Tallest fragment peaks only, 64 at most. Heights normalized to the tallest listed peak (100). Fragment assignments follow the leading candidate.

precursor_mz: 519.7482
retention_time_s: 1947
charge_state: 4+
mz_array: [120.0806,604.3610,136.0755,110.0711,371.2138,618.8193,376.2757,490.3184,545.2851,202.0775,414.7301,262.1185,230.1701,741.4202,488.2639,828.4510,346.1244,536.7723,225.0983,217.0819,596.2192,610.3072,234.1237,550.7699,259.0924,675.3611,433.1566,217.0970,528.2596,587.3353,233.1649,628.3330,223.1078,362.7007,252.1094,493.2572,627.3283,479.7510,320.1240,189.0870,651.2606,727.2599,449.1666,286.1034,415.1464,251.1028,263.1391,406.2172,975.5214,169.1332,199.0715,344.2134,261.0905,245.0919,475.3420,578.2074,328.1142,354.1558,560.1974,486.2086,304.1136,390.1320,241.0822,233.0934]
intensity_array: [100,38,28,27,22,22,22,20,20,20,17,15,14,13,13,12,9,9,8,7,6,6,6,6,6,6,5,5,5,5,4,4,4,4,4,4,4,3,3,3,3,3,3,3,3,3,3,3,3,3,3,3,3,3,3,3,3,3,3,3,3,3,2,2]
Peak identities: 120.0806 (immonium F), 604.3610 (y3+), 136.0755 (immonium Y), 110.0711 (immonium H), 371.2138 (y4++), 618.8193 (y8++), 376.2757 (y1+), 490.3184 (y2+), 545.2851 (y7++), 414.7301 (y5++), 262.1185 (internal-FN), 230.1701 (cleaved tag), 741.4202 (y4+), 488.2639 (y6++), 828.4510 (y5+), 346.1244 (internal-SEE), 536.7723 (y7-NH3++), 225.0983 (internal-SH), 217.0819 (internal-SE), 596.2192 (b5+), 610.3072 (y8-NH3++), 234.1237 (internal-FN-CO), 259.0924 (internal-EE), 675.3611 (y9++), 433.1566 (internal-SSEE), 587.3353 (y3-NH3+), 223.1078 (a2+), 362.7007 (y4-NH3++), 252.1094 (internal-HN), 479.7510 (y6-NH3++), 320.1240 (b3-H2O+), 189.0870 (internal-SE-CO), 727.2599 (b6+), 449.1666 (b4-H2O+), 286.1034 (internal-SSE-H2O), 251.1028 (b2+), 406.2172 (y5-NH3++), 975.5214 (y6+), 199.0715 (internal-SE-H2O), 261.0905 (internal-EM), 578.2074 (b5-H2O+), 328.1142 (internal-SEE-H2O), 486.2086 (internal-NFSH), 304.1136 (internal-SSE), 390.1320 (internal-EEM), 241.0822 (internal-EE-H2O), 233.0934 (b2-H2O+)
Top hit: YSSEEMLFNFSHNNK(+229.16)
Certainty: confident
Mods: a TMT 6/10/11-plex tag on K15 | Elemental formula: C89[13C]4H135N22[15N]O29S | Explained intensity: 87% | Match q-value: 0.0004 | Observed mass: 2074.964 Da | Stretches of unproven order: Y1-S2, S3-E5

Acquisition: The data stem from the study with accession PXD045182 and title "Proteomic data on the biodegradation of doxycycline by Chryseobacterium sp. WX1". Organism: Chryseobacterium sp. P567. Experimental condition: strain: WX1; material: cells; time: 24 h; medium: doxycycline degradation medium. Protease for the digest: trypsin. Spectra were acquired by HCD fragmentation; the instrument was Orbitrap Exploris 480.